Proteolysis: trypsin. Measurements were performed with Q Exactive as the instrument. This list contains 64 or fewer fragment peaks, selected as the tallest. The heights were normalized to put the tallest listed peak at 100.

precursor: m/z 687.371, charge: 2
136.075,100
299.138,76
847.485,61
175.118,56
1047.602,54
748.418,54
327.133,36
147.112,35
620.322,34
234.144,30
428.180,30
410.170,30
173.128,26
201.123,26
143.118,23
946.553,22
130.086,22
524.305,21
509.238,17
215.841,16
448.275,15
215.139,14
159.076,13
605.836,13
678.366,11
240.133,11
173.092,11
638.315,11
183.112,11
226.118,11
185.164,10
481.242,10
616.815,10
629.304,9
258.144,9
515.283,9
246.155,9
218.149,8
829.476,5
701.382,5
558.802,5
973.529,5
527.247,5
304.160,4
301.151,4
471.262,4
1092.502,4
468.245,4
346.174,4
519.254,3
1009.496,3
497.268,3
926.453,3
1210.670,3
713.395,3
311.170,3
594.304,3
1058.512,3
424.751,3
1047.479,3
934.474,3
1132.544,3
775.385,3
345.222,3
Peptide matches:
* YYTVVKGDTLSK (prob. 0.99)
Modifications: none; Intensity explained: 72%; Bonds covered: 9 of 11; Order taken from the database: G7-D8, T9-L10
Fragment annotation: 130.086 is y1-NH3; 136.075 is imm Y; 147.112 is y1; 173.128 is TV-CO internal; 183.112 is TV-H2O internal; 201.123 is TV internal; 215.139 is TL internal; 234.144 is y2; 299.138 is a2; 301.151 is KGD internal; 327.133 is b2; 410.170 is b3-H2O; 428.180 is b3; 448.275 is y4; 509.238 is b4-H2O; 524.305 is y10++; 527.247 is b4; 605.836 is y11++; 620.322 is y6; 678.366 is precursor-H2O++; 748.418 is y7; 829.476 is y8-H2O; 847.485 is y8; 926.453 is b8; 946.553 is y9; 1009.496 is b9-H2O; 1047.602 is y10; 1210.670 is y11